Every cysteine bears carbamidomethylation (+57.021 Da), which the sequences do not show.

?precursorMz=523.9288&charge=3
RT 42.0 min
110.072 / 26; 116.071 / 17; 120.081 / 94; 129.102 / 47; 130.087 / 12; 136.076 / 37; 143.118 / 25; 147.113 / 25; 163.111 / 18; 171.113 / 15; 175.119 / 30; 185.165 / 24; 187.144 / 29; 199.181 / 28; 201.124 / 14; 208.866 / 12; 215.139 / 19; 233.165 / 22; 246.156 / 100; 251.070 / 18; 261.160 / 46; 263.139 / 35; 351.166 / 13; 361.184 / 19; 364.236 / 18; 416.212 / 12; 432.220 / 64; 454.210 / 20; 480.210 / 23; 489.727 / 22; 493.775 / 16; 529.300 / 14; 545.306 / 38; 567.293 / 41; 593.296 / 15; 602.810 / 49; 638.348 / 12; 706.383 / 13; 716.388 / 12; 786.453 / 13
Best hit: TLYDELELIEGM[+15.9949]K
Certainty: very strong
Calculated mass: 1568.7644 Da
Error: +0.1 ppm
Explained intensity: 23%
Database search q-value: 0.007
Order not fixed by the main ion series: T1-L2, Y3-E7, G11-M12
Peak assignments: 129.10 = y_1-H2O; 130.09 = y_1-NH3; 136.08 = Imm-Y; 147.11 = y_1; 187.14 = a_2; 215.14 = b_2; 351.17 = y_3; 416.21 = y_4-CH4SO; 480.21 = y_4; 529.30 = y_5-CH4SO; 593.30 = y_5; 706.38 = y_6

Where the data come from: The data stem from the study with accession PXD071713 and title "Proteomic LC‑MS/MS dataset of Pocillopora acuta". The sample material stems from Pocillopora acuta. Protein cleavage by trypsin. Precursors were fragmented using HCD; instrument: Q Exactive HF.